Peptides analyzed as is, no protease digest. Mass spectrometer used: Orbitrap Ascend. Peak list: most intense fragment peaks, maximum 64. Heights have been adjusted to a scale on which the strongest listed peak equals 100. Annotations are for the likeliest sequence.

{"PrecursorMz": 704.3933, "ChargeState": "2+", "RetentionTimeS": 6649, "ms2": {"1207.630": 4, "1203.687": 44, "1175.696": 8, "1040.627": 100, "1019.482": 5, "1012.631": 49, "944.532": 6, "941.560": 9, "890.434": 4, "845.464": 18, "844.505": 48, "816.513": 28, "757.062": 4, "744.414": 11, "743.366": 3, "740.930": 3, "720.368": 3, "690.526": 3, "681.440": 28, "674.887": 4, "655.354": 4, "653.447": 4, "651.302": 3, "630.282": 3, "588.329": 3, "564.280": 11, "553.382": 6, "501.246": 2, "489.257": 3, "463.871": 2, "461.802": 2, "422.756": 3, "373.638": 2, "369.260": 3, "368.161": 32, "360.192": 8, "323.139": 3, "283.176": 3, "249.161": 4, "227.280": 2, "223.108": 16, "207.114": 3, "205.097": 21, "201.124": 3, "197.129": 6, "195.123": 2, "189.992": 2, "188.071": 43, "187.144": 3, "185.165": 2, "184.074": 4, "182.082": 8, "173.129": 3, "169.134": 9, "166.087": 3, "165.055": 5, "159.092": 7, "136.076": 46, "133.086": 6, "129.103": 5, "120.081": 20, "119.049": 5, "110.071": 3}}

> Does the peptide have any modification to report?
None.

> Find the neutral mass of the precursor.
That works out to 1406.772 Da: (m/z − 1.00728) × 2.

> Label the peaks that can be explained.
- 205.097: y1
- 368.161: y2
- 564.280: y4
- 369.260: b3
- 553.382: b5
- 681.440: b6
- 844.505: b7
- 422.756: b7++
- 941.560: b8
- 1040.627: b9
- 1203.687: b10
- 653.447: a6
- 816.513: a7
- 1012.631: a9
- 1175.696: a10
- 169.134: internal PV-CO
- 197.129: internal PV
- 360.192: internal YPV
- 136.076: Imm-Y
- 159.092: Imm-W

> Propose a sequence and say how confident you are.
RVIALQYPVYW, probability 0.99

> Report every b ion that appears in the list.
b3, b5, b6, b7, b8, b9 and b10.

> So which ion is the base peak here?
The annotation at m/z 1040.627 is b9, which stands for the first 9 residues (RVIALQYPV), charge 1+.